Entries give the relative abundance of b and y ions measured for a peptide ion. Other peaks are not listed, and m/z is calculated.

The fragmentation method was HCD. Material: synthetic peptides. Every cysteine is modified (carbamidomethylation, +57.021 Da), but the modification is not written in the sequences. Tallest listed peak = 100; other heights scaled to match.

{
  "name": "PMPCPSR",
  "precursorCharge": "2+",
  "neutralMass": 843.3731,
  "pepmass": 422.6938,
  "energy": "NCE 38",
  "mz_array": [175.119, 229.101, 260.121, 262.151, 308.647, 359.204, 519.234, 616.287, 747.328],
  "intensity_array": [17, 8, 1, 1, 13, 43, 21, 100, 8],
  "label": ["y1", "b2", "y4++", "y2", "y5++", "y3", "y4", "y5", "y6"]
}

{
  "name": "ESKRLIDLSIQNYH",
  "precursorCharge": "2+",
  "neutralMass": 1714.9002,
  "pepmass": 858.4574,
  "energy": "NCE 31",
  "mz_array": [156.077, 319.140, 433.183, 501.278, 521.798, 561.242, 578.340, 614.362, 642.370, 674.326, 699.391, 727.446, 750.420, 761.358, 780.923, 793.936, 842.473, 874.442, 955.557, 989.469, 1042.589, 1102.553, 1155.673, 1215.637, 1283.732, 1397.775, 1560.838],
  "intensity_array": [100, 34, 20, 6, 3, 10, 2, 3, 10, 6, 16, 9, 2, 10, 15, 6, 44, 19, 11, 7, 11, 2, 17, 2, 20, 19, 20],
  "label": ["y1", "y2", "y3", "b4", "b9++", "y4", "b10++", "b5", "b11++", "y5", "b12++", "b6", "y12++", "y6", "b13++", "y13++", "b7", "y7", "b8", "y8", "b9", "y9", "b10", "y10", "b11", "b12", "b13"]
}

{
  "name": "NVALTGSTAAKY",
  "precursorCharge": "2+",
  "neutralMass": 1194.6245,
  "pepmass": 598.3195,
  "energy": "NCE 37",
  "mz_array": [182.081, 214.119, 285.156, 310.176, 381.213, 398.240, 452.250, 499.287, 553.298, 556.309, 640.330, 697.352, 798.399, 911.483, 982.520],
  "intensity_array": [6, 100, 54, 32, 15, 3, 12, 3, 7, 2, 5, 13, 20, 11, 23],
  "label": ["y1", "b2", "b3", "y2", "y3", "b4", "y4", "b5", "y5", "b6", "y6", "y7", "y8", "y9", "y10"]
}

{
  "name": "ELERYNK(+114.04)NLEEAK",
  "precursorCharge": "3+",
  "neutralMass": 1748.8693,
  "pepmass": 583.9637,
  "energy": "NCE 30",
  "mz_array": [147.113, 218.150, 243.134, 347.193, 372.177, 473.254, 476.235, 524.265, 528.278, 589.319, 611.807, 689.857, 703.362, 754.379, 802.389, 805.384, 810.921, 945.500],
  "intensity_array": [23, 61, 8, 20, 6, 8, 55, 6, 8, 58, 7, 19, 73, 100, 10, 36, 23, 10],
  "label": ["y1", "y2", "b2", "y3", "b3", "y7++", "y4", "b7++", "b4", "y5", "y9++", "y10++", "y6", "y11++", "b12++", "b6", "y12++", "y7"]
}

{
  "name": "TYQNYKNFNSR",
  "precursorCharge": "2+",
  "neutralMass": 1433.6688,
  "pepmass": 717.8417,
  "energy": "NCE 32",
  "mz_array": [175.119, 262.151, 265.118, 376.194, 383.204, 393.177, 464.735, 507.220, 521.757, 523.262, 585.786, 637.305, 667.318, 670.283, 765.400, 912.421, 928.464, 1042.506, 1170.565, 1333.628],
  "intensity_array": [10, 10, 27, 13, 5, 15, 6, 11, 12, 28, 28, 82, 33, 8, 77, 4, 61, 100, 62, 2],
  "label": ["y1", "y2", "b2", "y3", "y6++", "b3", "y7++", "b4", "y8++", "y4", "y9++", "y5", "y10++", "b5", "y6", "b7", "y7", "y8", "y9", "y10"]
}

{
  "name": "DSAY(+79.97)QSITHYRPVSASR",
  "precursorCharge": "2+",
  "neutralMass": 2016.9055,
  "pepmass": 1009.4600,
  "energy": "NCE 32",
  "mz_array": [175.119, 262.151, 333.188, 420.220, 517.133, 536.786, 587.310, 616.341, 643.852, 645.192, 687.368, 732.224, 751.397, 772.442, 872.912, 908.431, 935.506, 951.947, 1072.565, 1083.414, 1173.612, 1246.478, 1402.579],
  "intensity_array": [7, 2, 3, 6, 3, 13, 27, 19, 7, 3, 10, 1, 9, 5, 5, 8, 9, 100, 4, 4, 3, 3, 7],
  "label": ["y1", "y2", "y3", "y4", "b4", "y9++", "y10++", "y6", "y11++", "b5", "y12++", "b6", "y13++", "y7", "y14++", "y15++", "y8", "y16++", "y9", "b9", "y10", "b10", "b11"]
}

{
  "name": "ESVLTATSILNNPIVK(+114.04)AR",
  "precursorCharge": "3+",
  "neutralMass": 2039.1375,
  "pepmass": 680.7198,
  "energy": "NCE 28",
  "mz_array": [175.119, 217.082, 246.156, 294.185, 316.150, 399.253, 429.234, 488.294, 513.296, 530.282, 569.838, 587.362, 601.319, 626.380, 669.896, 700.446, 702.367, 720.420, 755.939, 797.499, 806.462, 863.005, 902.483, 911.542, 912.539, 1015.567, 1025.585, 1138.669, 1243.653, 1251.753, 1338.785, 1439.833],
  "intensity_array": [9, 14, 19, 1, 30, 33, 9, 31, 8, 4, 11, 42, 3, 6, 12, 14, 3, 23, 28, 100, 40, 19, 2, 31, 13, 1, 39, 24, 1, 3, 3, 1],
  "label": ["y1", "b2", "y2", "y4++", "b3", "y6++", "b4", "y3", "y8++", "b5", "y9++", "y4", "b6", "y10++", "y11++", "y5", "b7", "y12++", "y13++", "y6", "y14++", "y15++", "b9", "y7", "y16++", "b10", "y8", "y9", "b12", "y10", "y11", "y12"]
}

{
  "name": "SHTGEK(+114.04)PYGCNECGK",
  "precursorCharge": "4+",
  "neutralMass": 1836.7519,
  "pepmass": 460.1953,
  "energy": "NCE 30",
  "mz_array": [147.113, 204.134, 225.098, 326.146, 364.165, 377.678, 383.167, 426.204, 493.208, 507.736, 512.210, 536.246, 542.713, 607.250, 754.348, 767.281, 824.303, 987.366],
  "intensity_array": [25, 48, 100, 31, 82, 64, 12, 38, 29, 21, 44, 15, 63, 47, 32, 16, 38, 26],
  "label": ["y1", "y2", "b2", "b3", "y3", "b6++", "b4", "b7++", "y4", "b8++", "b5", "b9++", "y9++", "y5", "b6", "y6", "y7", "y8"]
}

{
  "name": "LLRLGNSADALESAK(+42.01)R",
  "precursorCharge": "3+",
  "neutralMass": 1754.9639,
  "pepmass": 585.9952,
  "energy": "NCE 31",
  "mz_array": [175.119, 227.175, 252.150, 345.224, 377.732, 383.277, 416.262, 470.764, 496.361, 503.294, 506.283, 553.382, 632.336, 667.425, 745.420, 754.457, 765.405, 816.457, 825.494, 931.484, 940.521, 1002.521, 1011.558, 1124.642],
  "intensity_array": [9, 3, 2, 7, 4, 6, 13, 28, 1, 67, 8, 1, 100, 8, 29, 10, 1, 12, 8, 23, 40, 1, 48, 7],
  "label": ["y1", "b2", "y4++", "y2", "b7++", "b3", "y3", "b9++", "b4", "y4", "b10++", "b5", "y5", "b6", "y6", "b7", "y14++", "y7", "b8", "y8", "b9", "y9", "b10", "b11"]
}

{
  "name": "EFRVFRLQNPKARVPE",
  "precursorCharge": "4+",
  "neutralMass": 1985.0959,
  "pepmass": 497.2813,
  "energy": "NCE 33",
  "mz_array": [148.060, 245.113, 398.737, 418.232, 474.774, 485.612, 500.283, 518.635, 538.804, 548.314, 571.320, 576.330, 581.337, 595.825, 699.415, 796.468],
  "intensity_array": [13, 30, 17, 3, 3, 3, 10, 7, 23, 17, 93, 10, 7, 100, 13, 7],
  "label": ["y1", "y2", "y7++", "b6++", "b7++", "y12+++", "y4", "y13+++", "b8++", "b13+++", "y5", "y10++", "b14+++", "b9++", "y6", "y7"]
}

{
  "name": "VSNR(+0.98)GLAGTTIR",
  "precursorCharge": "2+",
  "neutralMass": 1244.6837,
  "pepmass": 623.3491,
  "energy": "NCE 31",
  "mz_array": [175.119, 187.108, 288.203, 301.151, 389.251, 458.236, 473.277, 490.298, 530.299, 547.320, 618.357, 628.341, 731.441, 788.462, 945.548, 1059.591, 1146.623],
  "intensity_array": [8, 7, 3, 5, 6, 2, 2, 5, 3, 43, 63, 1, 19, 100, 6, 2, 2],
  "label": ["y1", "b2", "y2", "b3", "y3", "b4", "y9++", "y4", "y10++", "y5", "y6", "b6", "y7", "y8", "y9", "y10", "y11"]
}